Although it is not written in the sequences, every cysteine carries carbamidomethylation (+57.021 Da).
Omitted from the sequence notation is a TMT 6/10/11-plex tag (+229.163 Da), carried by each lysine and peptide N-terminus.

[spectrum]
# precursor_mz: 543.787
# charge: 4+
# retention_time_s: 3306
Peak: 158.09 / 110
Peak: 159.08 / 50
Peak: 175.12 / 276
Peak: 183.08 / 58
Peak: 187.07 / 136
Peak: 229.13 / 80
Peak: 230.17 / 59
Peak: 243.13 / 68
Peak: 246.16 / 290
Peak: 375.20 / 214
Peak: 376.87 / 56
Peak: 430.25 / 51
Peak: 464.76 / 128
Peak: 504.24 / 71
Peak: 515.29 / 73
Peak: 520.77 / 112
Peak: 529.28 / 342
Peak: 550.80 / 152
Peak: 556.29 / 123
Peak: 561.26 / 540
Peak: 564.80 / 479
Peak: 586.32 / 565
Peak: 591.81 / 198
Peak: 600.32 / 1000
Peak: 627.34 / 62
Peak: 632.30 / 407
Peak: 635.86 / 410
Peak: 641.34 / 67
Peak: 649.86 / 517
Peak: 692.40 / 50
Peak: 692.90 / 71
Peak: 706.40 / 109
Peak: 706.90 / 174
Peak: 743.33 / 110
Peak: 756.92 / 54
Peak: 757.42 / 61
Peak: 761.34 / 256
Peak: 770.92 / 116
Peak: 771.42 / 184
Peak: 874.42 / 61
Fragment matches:
158.09	y1-NH3
159.08	internal-GE-CO
175.12	y1
187.07	internal-GE
229.13	y2-NH3
230.17	tag ion
243.13	internal-LE
246.16	y2
375.20	y3
376.87	b7^3+
464.76	b5^2+
504.24	y4
520.77	b6-NH3^2+
529.28	b6^2+
556.29	b7-NH3^2+
561.26	y5
564.80	b7^2+
591.81	b8-NH3^2+
600.32	b8^2+
632.30	y6
641.34	b9-NH3^2+
649.86	b9^2+
706.40	b10^2+
706.90	b10^2+ isotope
743.33	y7-H2O
761.34	y7
770.92	b11^2+
771.42	b11^2+ isotope
874.42	y8
Leading candidate: RRQEEEAAVLEAGEEAR, 99%
Mods: only the fixed ones
Formula: C86[13C]4H151N28[15N]O33
Theoretical neutral mass: 2171.1134 Da
Species: Mus musculus

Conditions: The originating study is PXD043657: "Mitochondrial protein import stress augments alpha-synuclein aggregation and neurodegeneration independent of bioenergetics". Material from Mus musculus was analysed. Sample details: material: spinal cord, Triton X-100 insoluble fraction; extract: 0.5% Triton X-100 insoluble fraction. Enzyme: trypsin. The spectra were recorded on Orbitrap Fusion Lumos.